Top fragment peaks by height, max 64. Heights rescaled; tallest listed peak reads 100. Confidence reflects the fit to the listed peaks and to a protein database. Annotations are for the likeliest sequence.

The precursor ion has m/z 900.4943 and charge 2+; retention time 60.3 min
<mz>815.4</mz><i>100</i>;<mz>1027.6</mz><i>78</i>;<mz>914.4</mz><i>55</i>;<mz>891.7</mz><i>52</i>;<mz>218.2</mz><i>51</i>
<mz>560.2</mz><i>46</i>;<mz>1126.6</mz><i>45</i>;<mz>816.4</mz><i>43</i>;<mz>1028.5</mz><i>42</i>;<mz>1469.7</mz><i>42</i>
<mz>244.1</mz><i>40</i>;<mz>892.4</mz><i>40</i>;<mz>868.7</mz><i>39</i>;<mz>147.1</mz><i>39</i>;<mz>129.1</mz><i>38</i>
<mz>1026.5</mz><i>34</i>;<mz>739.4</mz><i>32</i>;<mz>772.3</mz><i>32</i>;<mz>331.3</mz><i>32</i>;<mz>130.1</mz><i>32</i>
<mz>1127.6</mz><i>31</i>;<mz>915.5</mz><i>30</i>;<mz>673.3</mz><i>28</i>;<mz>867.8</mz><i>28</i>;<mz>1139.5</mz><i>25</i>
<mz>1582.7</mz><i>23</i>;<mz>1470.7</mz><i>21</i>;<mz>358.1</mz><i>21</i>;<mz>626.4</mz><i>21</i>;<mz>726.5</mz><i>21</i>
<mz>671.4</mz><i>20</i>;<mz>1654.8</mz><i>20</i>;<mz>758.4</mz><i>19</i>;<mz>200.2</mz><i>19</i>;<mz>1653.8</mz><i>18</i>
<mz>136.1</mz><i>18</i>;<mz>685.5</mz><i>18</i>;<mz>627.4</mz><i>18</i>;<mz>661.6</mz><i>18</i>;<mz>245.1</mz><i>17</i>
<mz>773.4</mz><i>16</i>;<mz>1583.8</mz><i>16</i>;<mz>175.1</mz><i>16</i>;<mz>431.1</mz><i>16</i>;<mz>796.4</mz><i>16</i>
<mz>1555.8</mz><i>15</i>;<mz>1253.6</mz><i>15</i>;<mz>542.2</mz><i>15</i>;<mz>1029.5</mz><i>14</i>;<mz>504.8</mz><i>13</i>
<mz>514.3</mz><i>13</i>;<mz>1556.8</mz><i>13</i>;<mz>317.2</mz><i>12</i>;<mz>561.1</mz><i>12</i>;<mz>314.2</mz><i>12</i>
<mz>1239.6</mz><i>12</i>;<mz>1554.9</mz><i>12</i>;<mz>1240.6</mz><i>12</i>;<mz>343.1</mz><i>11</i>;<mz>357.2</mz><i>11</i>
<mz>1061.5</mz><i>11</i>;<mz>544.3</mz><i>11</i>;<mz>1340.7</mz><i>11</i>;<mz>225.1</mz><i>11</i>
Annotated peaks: 147.1: y1 +K; 244.1: y2 +P; 357.2: y3 +I; 758.4: y7; 815.4: y8 +G; 914.4: y9 +V; 1027.6: y10 +L; 514.3: y10^2; 1126.6: y11 +V; 1239.6: y12 +I; 431.1: b4; 560.2: b5 +E; 673.3: b6 +I; 772.3: b7 +V; 1555.8: b15; 129.1: y1-H2O; 542.2: b5-H2O; 175.1: a2; 561.1: b5 iso1; 773.4: b7 iso1; 816.4: y8 iso1; 915.5: y9 iso1; 1028.5: y10 iso1; 1127.6: y11 iso1; 1240.6: y12 iso1; 1556.8: b15 iso1
Assignment: SDIDEIVLVGGSTRIPK as its M+1 isotope
How sure: moderate, 70%
Other possibilities: SDIDEIVLVGGSTR[Deamidated]IPK - very weak, 5%
A deamidated peptide is hard to tell from a heavier isotope of the unmodified one.
Measured neutral mass: 1798.974 Da (M+1 peak)

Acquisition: Cleaved with trypsin. Spectra from Orbitrap Fusion, fragmentation method HCD. Fragments were measured at unit resolution, so match them within 0.5 m/z.